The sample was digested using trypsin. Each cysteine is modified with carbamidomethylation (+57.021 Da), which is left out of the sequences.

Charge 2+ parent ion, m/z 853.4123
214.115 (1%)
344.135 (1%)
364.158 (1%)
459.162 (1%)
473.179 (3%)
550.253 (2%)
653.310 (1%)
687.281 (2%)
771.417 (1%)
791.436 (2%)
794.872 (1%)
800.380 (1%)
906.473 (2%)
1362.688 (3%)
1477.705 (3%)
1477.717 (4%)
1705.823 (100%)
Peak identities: y7 = 791.436; y8 = 906.473; y12 = 1362.688; y13 = 1477.717; b4 = 473.179; b6 = 687.281; b7 = 800.380; y14-H2O++ = 794.872; parent = 1705.823
Leading candidate: VEDEVDLDKISVGCK (confidence 0.90)
Modifications: only the fixed ones
Mass error: -8.2 ppm
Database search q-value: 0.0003
Neutral mass: 1704.810 Da
Stretches of unproven order: V1-E2, V5-D6, K9-K15